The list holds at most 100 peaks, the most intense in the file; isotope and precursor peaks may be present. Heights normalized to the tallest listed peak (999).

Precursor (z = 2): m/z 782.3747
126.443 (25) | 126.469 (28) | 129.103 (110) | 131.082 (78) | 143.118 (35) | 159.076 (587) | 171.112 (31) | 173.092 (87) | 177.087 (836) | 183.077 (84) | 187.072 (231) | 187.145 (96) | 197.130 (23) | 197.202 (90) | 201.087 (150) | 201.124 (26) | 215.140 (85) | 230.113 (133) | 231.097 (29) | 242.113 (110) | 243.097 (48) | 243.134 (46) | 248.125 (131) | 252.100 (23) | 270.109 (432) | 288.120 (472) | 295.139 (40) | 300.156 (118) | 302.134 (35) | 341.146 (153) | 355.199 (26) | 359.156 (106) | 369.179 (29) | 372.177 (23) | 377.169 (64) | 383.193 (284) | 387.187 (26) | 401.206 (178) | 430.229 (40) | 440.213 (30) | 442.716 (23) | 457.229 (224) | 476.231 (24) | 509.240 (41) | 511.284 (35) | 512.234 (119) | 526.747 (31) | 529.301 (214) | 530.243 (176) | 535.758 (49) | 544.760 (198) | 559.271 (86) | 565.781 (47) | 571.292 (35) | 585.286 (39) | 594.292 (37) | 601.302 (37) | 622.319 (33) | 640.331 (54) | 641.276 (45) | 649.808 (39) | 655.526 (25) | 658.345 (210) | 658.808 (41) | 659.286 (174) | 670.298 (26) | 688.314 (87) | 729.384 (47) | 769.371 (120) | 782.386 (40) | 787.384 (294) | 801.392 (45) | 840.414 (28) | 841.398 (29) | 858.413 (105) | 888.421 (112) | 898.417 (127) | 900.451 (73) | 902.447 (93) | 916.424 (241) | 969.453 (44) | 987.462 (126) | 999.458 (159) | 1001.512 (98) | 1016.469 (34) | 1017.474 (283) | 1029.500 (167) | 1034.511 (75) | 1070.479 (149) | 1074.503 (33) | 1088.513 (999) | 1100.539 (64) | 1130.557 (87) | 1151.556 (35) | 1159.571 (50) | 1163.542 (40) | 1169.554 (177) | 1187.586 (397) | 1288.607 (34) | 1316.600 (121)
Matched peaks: 177.087 (y2 +SA) | 248.125 (y3 +A) | 377.169 (y4 +E) | 476.231 (y5 +V) | 1034.511 (y10) | 1163.542 (y11 +E) | 187.072 (b2 +DA) | 288.120 (b3 +T) | 401.206 (b4 +L) | 530.243 (b5 +E) | 659.286 (b6 +E) | 787.384 (b7 +K) | 888.421 (b8 +T) | 1017.474 (b9 +E) | 509.240 (b9²⁺) | 1088.513 (b10 +A) | 544.760 (b10²⁺) | 1187.586 (b11 +V) | 594.292 (b11²⁺) | 658.808 (b12²⁺ +E) | 230.113 (y3-H2O) | 359.156 (y4-H2O) | 270.109 (b3-H2O) | 383.193 (b4-H2O) | 512.234 (b5-H2O) | 641.276 (b6-H2O) | 769.371 (b7-H2O) | 999.458 (b9-H2O) | 535.758 (b10-H2O²⁺) | 1169.554 (b11-H2O) | 585.286 (b11-H2O²⁺) | 649.808 (b12-H2O²⁺) | 159.076 (a2) | 143.118 (internal-AV-CO) | 171.112 (internal-AV) | 173.092 (internal-AT) | 183.077 (internal-EA-H2O) | 187.145 (internal-TL-CO) | 197.130 (internal-TL-H2O) | 201.087 (internal-EA) | 215.140 (internal-TL) | 231.097 (internal-TE) | 243.134 (internal-LE) | 300.156 (internal-EAV) | 302.134 (internal-TEA) | 369.179 (internal-EEK-H2O) | 372.177 (internal-LEE) | 387.187 (internal-EEK) | 430.229 (internal-KTEA)
Matches:
1. DATLEEKTEAVEASA | confident
Precursor error: +2.4 ppm
Share of listed intensity explained: 68%
Cleavages seen: 12 of 14
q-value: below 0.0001
From protein: Nuclear segregation protein (SMACR_01685, A0A8S9A1Y0)
Species: Sordaria macrospora
Stretches of unproven order: D1-A2, S14-A15

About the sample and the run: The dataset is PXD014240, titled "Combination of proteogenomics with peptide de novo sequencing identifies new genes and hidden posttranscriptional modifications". Species: Sordaria macrospora. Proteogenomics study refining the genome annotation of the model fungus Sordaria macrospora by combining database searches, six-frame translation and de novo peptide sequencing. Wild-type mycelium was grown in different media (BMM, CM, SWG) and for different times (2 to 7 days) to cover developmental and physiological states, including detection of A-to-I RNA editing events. Recorded for this sample: strain: R19027 (wild type); genotype: wild type; genome: PRJNA391581; material: mycelium; time: 7 days; medium: BMM liquid medium; method: trypsin digestion, pH 8. For digestion, trypsin was used.